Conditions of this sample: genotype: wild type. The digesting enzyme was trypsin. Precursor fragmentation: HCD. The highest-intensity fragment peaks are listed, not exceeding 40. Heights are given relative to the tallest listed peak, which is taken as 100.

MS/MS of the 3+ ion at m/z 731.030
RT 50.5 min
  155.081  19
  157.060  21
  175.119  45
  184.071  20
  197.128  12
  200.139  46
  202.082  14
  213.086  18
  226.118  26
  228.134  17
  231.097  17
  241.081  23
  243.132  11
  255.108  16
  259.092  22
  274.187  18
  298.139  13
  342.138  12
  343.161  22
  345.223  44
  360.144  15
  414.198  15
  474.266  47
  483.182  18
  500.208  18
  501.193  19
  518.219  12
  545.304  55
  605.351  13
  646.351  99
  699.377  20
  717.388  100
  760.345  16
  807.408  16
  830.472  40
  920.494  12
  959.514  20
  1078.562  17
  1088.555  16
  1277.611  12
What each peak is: 175.119 = y1 +R; 274.187 = y2 +V; 345.223 = y3 +A; 474.266 = y4 +E; 545.304 = y5 +A; 646.351 = y6 +T; 717.388 = y7 +A; 830.472 = y8 +L; 959.514 = y9 +E; 1088.555 = y10 +E; 202.082 = b2 +(+57.02)-GS; 518.219 = b6; 760.345 = b8 +LE; 699.377 = y7-H2O; 184.071 = b2-H2O; 255.108 = b3-H2O; 342.138 = b4-H2O; 500.208 = b6-H2O; 213.086 = int TE-H2O; 231.097 = int TE; 241.081 = int EE-H2O; 243.132 = int LE; 259.092 = int EE
Putative peptide: (+57.02)-GSASSALELTEEELATAEAVR (0.70)